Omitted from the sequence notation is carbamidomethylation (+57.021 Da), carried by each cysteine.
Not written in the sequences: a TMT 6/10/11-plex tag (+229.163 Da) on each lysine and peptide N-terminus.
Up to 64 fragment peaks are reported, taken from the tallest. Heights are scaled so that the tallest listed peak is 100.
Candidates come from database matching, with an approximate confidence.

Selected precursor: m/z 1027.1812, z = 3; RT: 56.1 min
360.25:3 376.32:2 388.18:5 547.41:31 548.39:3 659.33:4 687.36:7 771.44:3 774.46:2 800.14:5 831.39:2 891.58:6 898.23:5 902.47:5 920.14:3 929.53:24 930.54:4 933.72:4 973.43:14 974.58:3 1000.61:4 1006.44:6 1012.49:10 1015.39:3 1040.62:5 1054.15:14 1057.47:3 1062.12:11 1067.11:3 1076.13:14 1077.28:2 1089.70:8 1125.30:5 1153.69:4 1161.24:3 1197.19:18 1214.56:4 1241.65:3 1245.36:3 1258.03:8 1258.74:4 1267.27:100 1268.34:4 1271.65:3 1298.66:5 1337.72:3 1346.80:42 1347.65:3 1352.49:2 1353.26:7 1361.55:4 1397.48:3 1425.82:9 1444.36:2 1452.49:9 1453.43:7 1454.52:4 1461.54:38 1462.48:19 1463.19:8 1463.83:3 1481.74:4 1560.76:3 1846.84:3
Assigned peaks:
ion	m/z
a2	360.25
y1	376.32
b2	388.18
y3	547.41
y3 isotope	548.39
a5	659.33
b5	687.36
y14^2	771.44
b6	774.46
y15^2	800.14
b7	831.39
b18^2	891.58
b8	902.47
b19^2	920.14
y7	929.53
y7 isotope	930.54
y18^2	933.72
b9	973.43
b9 isotope	974.58
y8	1000.61
b10-H2O or b21^2	1012.49
y21^2	1054.15
y9	1057.47
b23-H2O^2	1067.11
b23^2	1076.13
y22^2	1089.70
y23^2	1125.30
y24^2	1153.69
b25^2	1161.24
y25^2	1197.19
b12	1214.56
y11	1241.65
b27-H2O^2	1258.03
b27^2	1267.27
b13	1271.65
y12	1298.66
y28-H2O^2	1337.72
y28^2	1346.80
y29^2	1397.48
b15-H2O	1463.83
b15	1481.74
ID: GTP(+15.99)GESGAAGPSGPIGSRGPSGAP(+15.99)GPDGNK (confidence 0.70); else other (confidence 0.30)
Measured neutral mass: 3078.522 Da

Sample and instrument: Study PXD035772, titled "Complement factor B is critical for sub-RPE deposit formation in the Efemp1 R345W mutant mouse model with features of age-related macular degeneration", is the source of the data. The sample is from Mus musculus. Digestion: trypsin. The instrument was Orbitrap Fusion Lumos, and the fragmentation method was CID. Fragment masses are of low resolution, good to about 0.5 m/z.